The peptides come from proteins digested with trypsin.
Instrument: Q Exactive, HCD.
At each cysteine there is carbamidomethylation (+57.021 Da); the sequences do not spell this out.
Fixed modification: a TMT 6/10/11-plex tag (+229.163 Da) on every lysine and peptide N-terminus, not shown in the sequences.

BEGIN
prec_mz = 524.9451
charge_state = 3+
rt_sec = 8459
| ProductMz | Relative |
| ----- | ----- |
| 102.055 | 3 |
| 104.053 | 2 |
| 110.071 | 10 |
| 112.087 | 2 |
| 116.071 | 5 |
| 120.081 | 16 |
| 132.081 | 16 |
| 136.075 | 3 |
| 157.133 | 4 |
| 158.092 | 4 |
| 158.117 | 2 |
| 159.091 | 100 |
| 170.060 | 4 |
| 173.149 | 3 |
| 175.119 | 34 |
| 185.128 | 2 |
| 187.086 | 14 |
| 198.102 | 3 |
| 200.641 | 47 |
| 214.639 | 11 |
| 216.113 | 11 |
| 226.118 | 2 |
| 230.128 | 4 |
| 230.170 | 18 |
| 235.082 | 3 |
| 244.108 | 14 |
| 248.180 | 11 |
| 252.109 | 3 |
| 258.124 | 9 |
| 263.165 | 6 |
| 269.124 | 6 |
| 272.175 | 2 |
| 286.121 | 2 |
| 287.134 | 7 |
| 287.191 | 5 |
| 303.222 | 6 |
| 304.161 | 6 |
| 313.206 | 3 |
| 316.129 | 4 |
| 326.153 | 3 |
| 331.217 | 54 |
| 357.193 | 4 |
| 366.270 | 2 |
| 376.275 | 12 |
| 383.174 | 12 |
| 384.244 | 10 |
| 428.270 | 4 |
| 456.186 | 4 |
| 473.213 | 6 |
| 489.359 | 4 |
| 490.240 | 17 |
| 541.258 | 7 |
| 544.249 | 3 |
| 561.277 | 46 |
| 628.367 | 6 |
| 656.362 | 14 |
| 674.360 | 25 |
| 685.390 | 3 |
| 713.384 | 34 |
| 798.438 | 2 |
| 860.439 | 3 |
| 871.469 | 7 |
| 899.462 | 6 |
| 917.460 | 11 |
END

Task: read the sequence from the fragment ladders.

Charge 3+ and m/z 524.9451 put the neutral mass of the precursor at 1571.813 Da.

Starting from water plus a proton (19.018), the y series reads from the C-terminus:
y1 175.119: +156.101 = R
y2 304.161: +129.042 = E
y3 490.240: +186.079 = W
y4 561.277: +71.037 = A
y5 674.360: +113.083 = L/I
y6 860.439: +186.079 = W
y7 917.460: +57.021 = G
Intact peptide (MH+) less the final y ion: 655.36 = a gap, not read here

b ions in order from the N-terminus, measured from a proton (1.007):
b1 331.217: +330.210 = T with the terminal +229.16
b2 428.270: +97.053 = P
b4 656.362: +228.092 = a gap consistent with D + L/I, or E + V, or M + P, or N + N
b5 713.384: +57.022 = G
b6 899.462: +186.078 = W

Reading, N- to C-terminus: TP(228.092 Da)GWLAWER (unresolved stretches are given as masses). Read L as L or I.

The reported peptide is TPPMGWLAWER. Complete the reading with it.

PM accounts for the 228.092 gap (calc. 228.093).
The whole peptide comes to 1571.812 Da, against 1571.813 measured.

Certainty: 99%
Explained peaks:
159.091: Imm-W
331.217: b1
561.277: y4
713.384: b5
175.119: y1
674.360: y5
230.170: whole tag
490.240: y3
656.362: b4
244.108: GW internal
383.174: PPMG internal
216.113: GW-CO internal
917.460: y7
258.124: AW internal
871.469: a6
287.134: y2-NH3
628.367: a4
303.222: a1
473.213: y3-NH3
899.462: b6
304.161: y2
428.270: b2
230.128: AW-CO internal
158.092: y1-NH3
357.193: GWL internal
316.129: WE internal
157.133: LA-CO internal
685.390: a5
860.439: y6
326.153: PPM internal
544.249: y4-NH3
102.055: Imm-E
286.121: PMG internal
185.128: LA internal
112.087: Imm-R-NH3
104.053: Imm-M